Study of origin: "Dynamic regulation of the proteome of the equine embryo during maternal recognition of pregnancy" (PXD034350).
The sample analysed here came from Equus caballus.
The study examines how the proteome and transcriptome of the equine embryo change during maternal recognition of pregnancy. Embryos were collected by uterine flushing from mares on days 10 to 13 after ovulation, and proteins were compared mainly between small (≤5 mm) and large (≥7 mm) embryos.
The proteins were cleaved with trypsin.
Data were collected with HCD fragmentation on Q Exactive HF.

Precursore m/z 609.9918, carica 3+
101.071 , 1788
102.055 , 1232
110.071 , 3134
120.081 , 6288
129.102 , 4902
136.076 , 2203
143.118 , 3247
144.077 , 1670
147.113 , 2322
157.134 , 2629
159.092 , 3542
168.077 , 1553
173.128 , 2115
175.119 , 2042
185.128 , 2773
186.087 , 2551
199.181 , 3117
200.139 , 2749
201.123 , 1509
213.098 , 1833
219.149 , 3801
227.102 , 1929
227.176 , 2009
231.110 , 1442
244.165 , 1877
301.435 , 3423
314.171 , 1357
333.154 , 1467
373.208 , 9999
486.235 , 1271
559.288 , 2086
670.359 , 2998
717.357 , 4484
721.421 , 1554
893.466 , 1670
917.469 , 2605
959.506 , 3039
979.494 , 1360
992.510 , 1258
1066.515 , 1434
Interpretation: LAEWVAIQSISAWPEK - 99%
Bond coverage: 8 of 15 | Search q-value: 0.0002 | Neutral mass: 1826.954 Da | Order taken from the database: L1-A2, W4-A6, I7-Q8, S9-I10, S11-A12, P14-E15
Ion assignments: 101.071 is imm. Q; 102.055 is imm. E; 129.102 is y1-H2O; 147.113 is y1; 157.134 is a2; 159.092 is imm. W; 185.128 is b2; 314.171 is b3; 373.208 is y3; 486.235 is internal AEWV; 559.288 is y4; 670.359 is b6; 717.357 is y6; 917.469 is y8